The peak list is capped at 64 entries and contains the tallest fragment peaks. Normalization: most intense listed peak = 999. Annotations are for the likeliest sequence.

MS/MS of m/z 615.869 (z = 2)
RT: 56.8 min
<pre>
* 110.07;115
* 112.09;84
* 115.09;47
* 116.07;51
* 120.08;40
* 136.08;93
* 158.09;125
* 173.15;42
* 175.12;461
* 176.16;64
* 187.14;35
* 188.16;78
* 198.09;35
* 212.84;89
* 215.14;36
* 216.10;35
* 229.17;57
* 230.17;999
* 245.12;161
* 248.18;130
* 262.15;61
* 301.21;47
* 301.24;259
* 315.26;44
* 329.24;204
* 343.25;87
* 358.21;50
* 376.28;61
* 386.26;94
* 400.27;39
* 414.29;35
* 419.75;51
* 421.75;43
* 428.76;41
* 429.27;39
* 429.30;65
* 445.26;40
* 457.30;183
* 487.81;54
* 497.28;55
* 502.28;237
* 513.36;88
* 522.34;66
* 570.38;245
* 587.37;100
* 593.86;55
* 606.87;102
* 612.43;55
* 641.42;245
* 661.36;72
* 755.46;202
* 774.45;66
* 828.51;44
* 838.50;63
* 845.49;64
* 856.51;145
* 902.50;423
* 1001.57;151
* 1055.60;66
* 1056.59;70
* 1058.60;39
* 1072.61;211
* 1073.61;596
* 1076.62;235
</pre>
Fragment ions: 175.12 [y1+ +R], 262.15 [y2+ +S], 661.36 [y6+], 774.45 [y7+ +L], 845.49 [y8+ +A], 902.50 [y9+ +G], 329.24 [b1+ +[+229.1629]-V], 386.26 [b2+ +G], 457.30 [b3+ +A], 570.38 [b4+ +L], 641.42 [b5+ +A], 755.46 [b6+ +N], 856.51 [b7+ +T], 158.09 [y1-NH3+], 245.12 [y2-NH3+], 358.21 [y3-NH3+], 838.50 [b7-H2O+], 301.24 [a1+], 429.30 [a3+], 828.51 [a7+], 606.87 [p-H2O++], 187.14 [internal TL-CO], 198.09 [internal NT-H2O], 215.14 [internal TL], 216.10 [internal NT], 112.09 [imm R-NH3], 230.17 [tag ion]
Possible sequences:
- [+229.1629]-VGALANTLSR	confident, 99%
Calculated monoisotopic mass: 1229.7295 Da
Intensity explained: 57%
Bond coverage: 9 of 9
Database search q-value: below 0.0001
From protein: Perilipin (PLIN1, F6ZV00)
Observed mass: 1229.723 Da
Residues the ladder does not order: none

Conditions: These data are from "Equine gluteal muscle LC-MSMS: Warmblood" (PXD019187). Source species: Equus caballus. Sample details: strain: Warmblood; material: gluteus medius muscle; mixed groups: myofibrillar myopathy and control horses in one TMT10 set; extract: RIPA buffer protein extract, tryptic peptides. Enzyme used for proteolysis: trypsin. Which instrument? Q Exactive HF.